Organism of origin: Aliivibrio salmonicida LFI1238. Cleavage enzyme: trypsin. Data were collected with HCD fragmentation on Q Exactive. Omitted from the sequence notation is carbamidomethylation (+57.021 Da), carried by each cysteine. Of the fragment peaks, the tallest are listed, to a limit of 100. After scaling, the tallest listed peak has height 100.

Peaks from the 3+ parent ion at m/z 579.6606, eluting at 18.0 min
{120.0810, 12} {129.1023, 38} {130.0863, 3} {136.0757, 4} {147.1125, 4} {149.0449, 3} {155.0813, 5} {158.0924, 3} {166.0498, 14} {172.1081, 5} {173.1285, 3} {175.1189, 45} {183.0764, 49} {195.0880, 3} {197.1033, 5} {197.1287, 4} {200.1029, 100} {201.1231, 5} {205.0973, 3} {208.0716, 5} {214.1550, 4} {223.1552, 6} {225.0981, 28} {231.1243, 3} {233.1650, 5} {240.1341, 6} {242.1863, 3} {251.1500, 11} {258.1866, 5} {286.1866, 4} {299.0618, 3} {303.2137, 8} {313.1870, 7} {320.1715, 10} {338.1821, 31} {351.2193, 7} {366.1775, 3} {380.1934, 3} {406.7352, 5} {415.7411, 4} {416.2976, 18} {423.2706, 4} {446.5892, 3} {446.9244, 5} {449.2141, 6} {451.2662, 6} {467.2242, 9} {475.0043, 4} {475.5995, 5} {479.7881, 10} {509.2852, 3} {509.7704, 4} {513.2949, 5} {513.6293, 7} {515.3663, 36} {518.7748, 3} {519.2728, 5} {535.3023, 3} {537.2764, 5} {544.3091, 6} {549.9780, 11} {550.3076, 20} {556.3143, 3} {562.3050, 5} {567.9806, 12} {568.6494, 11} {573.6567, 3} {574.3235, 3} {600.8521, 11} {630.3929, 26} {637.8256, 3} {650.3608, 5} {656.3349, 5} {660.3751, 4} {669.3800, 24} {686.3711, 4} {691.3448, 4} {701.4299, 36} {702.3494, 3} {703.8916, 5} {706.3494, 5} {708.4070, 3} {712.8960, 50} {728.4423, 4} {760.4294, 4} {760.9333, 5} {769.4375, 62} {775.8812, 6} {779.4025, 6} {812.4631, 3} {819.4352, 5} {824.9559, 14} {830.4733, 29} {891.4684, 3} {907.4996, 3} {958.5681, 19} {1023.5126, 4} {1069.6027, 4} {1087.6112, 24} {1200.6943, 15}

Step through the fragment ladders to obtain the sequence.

The precursor, m/z 579.6606 with charge state 3+, has neutral mass 1735.960 Da.

Series: y; read from: C-terminus; start: water plus a proton (19.018):
y1 175.1189: +156.1011 = R
y2 303.2137: +128.0948 = K
y3 416.2976: +113.0839 = L/I
y4 515.3663: +99.0687 = V
y5 630.3929: +115.0266 = D
y6 701.4299: +71.0370 = A
y7 830.4733: +129.0434 = E
y8 958.5681: +128.0948 = K
y9 1087.6112: +129.0431 = E
y10 1200.6943: +113.0831 = L/I
Last y -> MH+ (whole peptide): 536.27 = an unread stretch

Here is the b series, read from the N-terminus and starting from a proton (1.007):
b2 200.1029: +199.0956 = a gap (could be A + Q, in either order)
b3 313.1870: +113.0841 = L/I
b5 537.2764: +224.0894 = a gap (could be H + S, in either order)
b6 650.3608: +113.0844 = L/I
b7 779.4025: +129.0417 = E
b8 907.4996: +128.0971 = K

Reading, N- to C-terminus: [199.0956 Da]L[224.0894 Da]LEKEADVLKR (unresolved stretches are given as masses). Any L could be I.

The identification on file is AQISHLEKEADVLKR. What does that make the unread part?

The gap of 199.0956 is AQ, calculated 199.096.
The gap of 224.0894 is SH, calculated 224.091.
Calculated mass 1735.958 Da; observed 1735.960 Da.

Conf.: 99%
Interpreted peaks: 158.0924 -> y(1)-NH3, 172.1081 -> a(2), 173.1285 -> internal-IS-CO, 175.1189 -> y(1), 183.0764 -> b(2)-NH3, 197.1033 -> internal-SH-CO, 200.1029 -> b(2), 201.1231 -> internal-IS, 223.1552 -> internal-HL-CO, 225.0981 -> internal-SH, 242.1863 -> internal-LK, 251.1500 -> internal-HL, 258.1866 -> y(4)^2+, 286.1866 -> y(2)-NH3, 303.2137 -> y(2), 313.1870 -> b(3), 320.1715 -> internal-ISH-H2O, 338.1821 -> internal-ISH, 351.2193 -> y(6)^2+, 380.1934 -> internal-HLE, 406.7352 -> y(7)-H2O^2+, 415.7411 -> y(7)^2+, 416.2976 -> y(3), 451.2662 -> internal-ISHL, 467.2242 -> internal-SHLE, 475.5995 -> y(12)^3+, 479.7881 -> y(8)^2+, 509.2852 -> a(5), 509.7704 -> b(9)-H2O^2+, 513.2949 -> y(13)^3+, 513.6293 -> y(13)^3+ 13C, 515.3663 -> y(4), 518.7748 -> b(9)^2+, 519.2728 -> b(5)-H2O, 535.3023 -> y(9)-H2O^2+, 537.2764 -> b(5), 544.3091 -> y(9)^2+, 573.6567 -> precursor-H2O^3+, 600.8521 -> y(10)^2+, 630.3929 -> y(5), 650.3608 -> b(6), 660.3751 -> y(11)-H2O^2+, 669.3800 -> y(11)^2+, 701.4299 -> y(6), 703.8916 -> y(12)-H2O^2+, 712.8960 -> y(12)^2+, 760.4294 -> y(13)-H2O^2+, 760.9333 -> y(13)-H2O^2+ 13C, 769.4375 -> y(13)^2+, 779.4025 -> b(7), 812.4631 -> y(7)-H2O, 824.9559 -> y(14)-NH3^2+, 830.4733 -> y(7), 907.4996 -> b(8), 958.5681 -> y(8), 1069.6027 -> y(9)-H2O, 1087.6112 -> y(9), 1200.6943 -> y(10)